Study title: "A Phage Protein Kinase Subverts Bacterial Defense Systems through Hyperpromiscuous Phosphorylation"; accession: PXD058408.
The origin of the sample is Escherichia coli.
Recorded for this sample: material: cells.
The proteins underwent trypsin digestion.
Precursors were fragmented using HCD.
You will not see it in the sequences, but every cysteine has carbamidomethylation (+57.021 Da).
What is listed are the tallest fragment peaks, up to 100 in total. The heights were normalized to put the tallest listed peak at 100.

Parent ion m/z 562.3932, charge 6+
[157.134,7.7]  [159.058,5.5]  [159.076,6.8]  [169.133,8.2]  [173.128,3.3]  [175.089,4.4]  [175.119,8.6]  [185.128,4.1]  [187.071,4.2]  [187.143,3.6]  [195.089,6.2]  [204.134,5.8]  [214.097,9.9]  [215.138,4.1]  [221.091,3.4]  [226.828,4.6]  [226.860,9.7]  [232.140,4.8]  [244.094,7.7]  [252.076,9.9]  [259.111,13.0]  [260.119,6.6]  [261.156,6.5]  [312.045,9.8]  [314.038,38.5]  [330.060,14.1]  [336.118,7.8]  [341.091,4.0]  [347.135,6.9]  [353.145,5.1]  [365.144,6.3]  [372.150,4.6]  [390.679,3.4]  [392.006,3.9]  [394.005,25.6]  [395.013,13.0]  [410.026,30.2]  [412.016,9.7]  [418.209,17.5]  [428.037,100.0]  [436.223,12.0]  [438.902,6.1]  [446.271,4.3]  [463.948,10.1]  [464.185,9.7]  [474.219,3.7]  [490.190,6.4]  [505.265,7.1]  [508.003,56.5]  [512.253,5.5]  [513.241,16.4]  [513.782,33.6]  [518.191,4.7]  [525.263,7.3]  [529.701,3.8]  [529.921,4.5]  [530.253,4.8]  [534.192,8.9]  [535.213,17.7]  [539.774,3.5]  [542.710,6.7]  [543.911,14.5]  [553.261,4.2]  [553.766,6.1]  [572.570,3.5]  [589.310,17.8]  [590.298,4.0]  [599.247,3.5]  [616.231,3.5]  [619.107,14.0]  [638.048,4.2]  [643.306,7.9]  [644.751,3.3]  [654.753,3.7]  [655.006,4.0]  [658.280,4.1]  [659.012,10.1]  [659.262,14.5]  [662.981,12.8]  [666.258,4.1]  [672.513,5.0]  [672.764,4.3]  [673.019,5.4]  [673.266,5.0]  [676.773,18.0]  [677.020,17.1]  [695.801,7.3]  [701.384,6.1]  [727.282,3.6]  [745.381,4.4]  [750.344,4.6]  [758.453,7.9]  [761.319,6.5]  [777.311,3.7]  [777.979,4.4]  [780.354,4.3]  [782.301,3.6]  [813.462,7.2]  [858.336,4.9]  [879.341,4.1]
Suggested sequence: YGDQAMAGMDHSQMMGHMGHGNMNHMNHGGK 90%
Elemental formula: C133H201N47O43S7
Monoisotopic mass: 3368.3031 Da
Mass error: +3.7 ppm
Explained intensity: 11%
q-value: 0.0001
Measured neutral mass: 3368.316 Da
Fragment assignments:
535.213: b5
464.185: b4
643.306: y6
336.118: b3
695.801: y13++
261.156: y3
761.319: y14++
204.134: y2
512.253: y5
518.191: b5-NH3
780.354: y7
666.258: b6
777.311: y21+++
782.301: b22+++
572.570: y16+++
390.679: y7++
221.091: b2